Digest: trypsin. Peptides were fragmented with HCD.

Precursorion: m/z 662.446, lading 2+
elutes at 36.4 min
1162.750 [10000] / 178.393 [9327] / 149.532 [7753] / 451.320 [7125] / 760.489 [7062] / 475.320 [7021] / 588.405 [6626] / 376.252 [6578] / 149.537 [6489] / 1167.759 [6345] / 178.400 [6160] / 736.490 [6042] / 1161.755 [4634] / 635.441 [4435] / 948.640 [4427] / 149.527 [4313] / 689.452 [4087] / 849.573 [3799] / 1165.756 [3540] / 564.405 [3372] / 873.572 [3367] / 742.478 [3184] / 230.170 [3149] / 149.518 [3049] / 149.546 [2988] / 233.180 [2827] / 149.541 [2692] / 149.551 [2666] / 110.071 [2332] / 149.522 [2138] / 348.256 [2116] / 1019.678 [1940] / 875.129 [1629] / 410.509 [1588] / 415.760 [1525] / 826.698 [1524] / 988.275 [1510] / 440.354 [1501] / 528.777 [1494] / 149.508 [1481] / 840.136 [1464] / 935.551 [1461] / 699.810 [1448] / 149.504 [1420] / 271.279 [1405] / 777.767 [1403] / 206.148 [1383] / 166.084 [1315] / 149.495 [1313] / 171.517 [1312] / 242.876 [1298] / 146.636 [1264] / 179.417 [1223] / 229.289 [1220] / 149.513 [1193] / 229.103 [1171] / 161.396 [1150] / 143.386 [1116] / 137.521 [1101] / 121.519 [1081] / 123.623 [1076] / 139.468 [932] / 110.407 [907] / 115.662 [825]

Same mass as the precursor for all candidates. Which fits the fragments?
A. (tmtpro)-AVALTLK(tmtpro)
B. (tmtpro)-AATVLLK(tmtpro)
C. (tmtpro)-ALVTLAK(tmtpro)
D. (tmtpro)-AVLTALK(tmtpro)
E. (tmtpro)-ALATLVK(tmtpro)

D, which is (tmtpro)-AVLTALK(tmtpro). A count of matched b and y ions gives 8 for A, 6 for B, 8 for C, 12 for D and 4 for E.

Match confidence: 99%
Annotation:
| m/z | ion |
|---|---|
| 451.32 | y1 |
| 564.41 | y2 |
| 635.44 | y3 |
| 736.49 | y4 |
| 849.57 | y5 |
| 948.64 | y6 |
| 376.25 | b1 |
| 475.32 | b2 |
| 588.41 | b3 |
| 689.45 | b4 |
| 760.49 | b5 |
| 873.57 | b6 |
| 742.48 | b5-H2O |
| 348.26 | a1 |